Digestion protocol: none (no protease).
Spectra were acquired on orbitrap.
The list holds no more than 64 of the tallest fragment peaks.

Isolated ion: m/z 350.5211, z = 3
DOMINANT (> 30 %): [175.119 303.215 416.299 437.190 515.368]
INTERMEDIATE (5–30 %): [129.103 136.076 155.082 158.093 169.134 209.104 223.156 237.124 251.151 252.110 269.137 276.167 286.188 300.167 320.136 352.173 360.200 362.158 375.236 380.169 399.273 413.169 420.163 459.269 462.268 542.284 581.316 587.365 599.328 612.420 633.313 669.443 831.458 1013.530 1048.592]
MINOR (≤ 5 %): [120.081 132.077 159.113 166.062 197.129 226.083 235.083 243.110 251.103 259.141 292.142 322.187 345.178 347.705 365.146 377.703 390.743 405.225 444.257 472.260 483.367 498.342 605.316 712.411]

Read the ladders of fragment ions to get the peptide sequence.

The precursor ion at m/z 350.5211 carries charge 3+, so its neutral mass is 1048.541 Da.

From a start of water plus a proton (19.018), the y ions read from the C-terminal end:
y1 175.119: +156.101 = R
y2 276.167: +101.048 = T
y3 375.236: +99.069 = V
y4 462.268: +87.032 = S
y5 599.328: +137.060 = H
y6 712.411: +113.083 = L/I
From the end of the y ladder to the whole peptide (MH+): 337.14 = a gap of unknown composition

What the steps support is <337.14>LHSVTR; they leave the rest open. L stands for leucine or isoleucine, which have the same mass.

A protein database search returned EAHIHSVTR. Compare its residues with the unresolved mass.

Gap 337.14 -> EAH (337.139)
Calculated mass 1048.541 Da; observed 1048.541 Da.

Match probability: 0.99
Labelled peaks: 158.093 (y1-NH3) | 175.119 (y1) | 259.141 (y2-NH3) | 276.167 (y2) | 300.167 (y5 2+) | 320.136 (b3-H2O) | 322.187 (internal-AHI) | 347.705 (y6-H2O 2+) | 375.236 (y3) | 444.257 (y4-H2O) | 462.268 (y4) | 581.316 (y5-H2O) | 599.328 (y5) | 712.411 (y6) | 831.458 (y7-H2O)